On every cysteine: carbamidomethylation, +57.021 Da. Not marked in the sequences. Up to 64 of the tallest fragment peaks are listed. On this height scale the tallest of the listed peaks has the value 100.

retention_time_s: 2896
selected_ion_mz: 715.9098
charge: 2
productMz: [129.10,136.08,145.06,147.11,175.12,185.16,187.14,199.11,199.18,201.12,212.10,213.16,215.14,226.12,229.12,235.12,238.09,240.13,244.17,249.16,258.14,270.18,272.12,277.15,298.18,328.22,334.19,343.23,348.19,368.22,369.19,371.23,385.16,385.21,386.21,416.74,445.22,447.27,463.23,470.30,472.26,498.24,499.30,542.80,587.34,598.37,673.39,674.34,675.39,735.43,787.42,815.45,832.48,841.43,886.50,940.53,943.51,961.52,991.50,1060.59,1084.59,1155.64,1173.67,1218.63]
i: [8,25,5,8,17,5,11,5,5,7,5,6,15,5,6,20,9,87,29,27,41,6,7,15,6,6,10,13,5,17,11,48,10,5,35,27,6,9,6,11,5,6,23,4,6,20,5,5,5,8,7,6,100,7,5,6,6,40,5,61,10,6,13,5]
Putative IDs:
* (carb)-TLIVEPHVIPNR	99%
PTMs: carbamylation on the N-terminus | Elemental formula: C64H107N19O18 | Precursor error: +0.6 ppm | Matched intensity: 69% | Protein: RNA helicase aquarius (AQR, O60306) | Protein's organism: Homo sapiens | Observed mass: 1429.805 Da
Fragment ions:
- 832.48: y7
- 240.13: b2-H2O
- 1060.59: y9
- 371.23: b3
- 258.14: b2
- 961.52: y8
- 386.21: y3
- 416.74: y7^2+
- 499.30: y4
- 235.12: int(PH)
- 598.37: y5
- 175.12: y1
- 368.22: y6^2+
- 343.23: a3
- 1173.67: y10
- 470.30: b4
- 369.19: y3-NH3
- 334.19: int(PHV)
- 447.27: int(PHVI)
- 735.43: y6
- 201.12: int(VE-CO)
- 943.51: y8-H2O
- 229.12: int(VE)
- 213.16: int(IV)
- 463.23: int(VEPH)
- 587.34: y10^2+
- 472.26: y8-H2O^2+
- 145.06: b1
- 212.10: int(PN)
- 185.16: int(IV-CO)

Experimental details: The biological material was derived from Homo sapiens. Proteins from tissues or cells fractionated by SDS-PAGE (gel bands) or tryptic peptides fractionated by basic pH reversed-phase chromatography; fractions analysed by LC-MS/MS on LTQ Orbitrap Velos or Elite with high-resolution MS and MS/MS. Sample details: clinical group: histologically normal; time: adult; material: monocytes; extract: basic reversed-phase peptide fractionation; method: basic reversed-phase fractionation, LTQ Orbitrap Elite; fraction: 15. Digestion of the proteins employed trypsin. MS/MS fragmentation: HCD.